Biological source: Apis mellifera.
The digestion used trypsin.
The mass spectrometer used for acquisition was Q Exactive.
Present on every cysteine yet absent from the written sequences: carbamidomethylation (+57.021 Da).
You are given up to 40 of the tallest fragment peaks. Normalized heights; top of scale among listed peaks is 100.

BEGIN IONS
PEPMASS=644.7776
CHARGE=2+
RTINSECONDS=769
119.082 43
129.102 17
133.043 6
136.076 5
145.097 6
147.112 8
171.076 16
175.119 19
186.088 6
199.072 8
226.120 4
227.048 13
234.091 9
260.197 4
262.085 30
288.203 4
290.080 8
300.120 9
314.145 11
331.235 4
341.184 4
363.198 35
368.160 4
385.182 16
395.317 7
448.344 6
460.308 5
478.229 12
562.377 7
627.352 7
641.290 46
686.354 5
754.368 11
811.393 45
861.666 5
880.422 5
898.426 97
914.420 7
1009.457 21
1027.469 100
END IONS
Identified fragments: 1027.469 [y9] | 898.426 [y8] | 641.290 [y5] | 811.393 [y7] | 363.198 [y3] | 262.085 [b2] | 1009.457 [y9-H2O] | 175.119 [y1] | 478.229 [y4] | 754.368 [y6] | 234.091 [a2] | 290.080 [internal-CE] | 133.043 [imm(C(cam))] | 880.422 [y8-H2O] | 136.076 [imm(Y)]
Call: TCESGIYDTSR - secure
Modified residues: only the fixed ones
Formula: C51H81N15O22S
Calculated monoisotopic mass: 1287.5401 Da
Intensity explained: 66%
Bond coverage: 8 of 10
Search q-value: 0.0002
Organism: Apis mellifera
Residues whose order the peaks leave open: T1-C2, T9-S10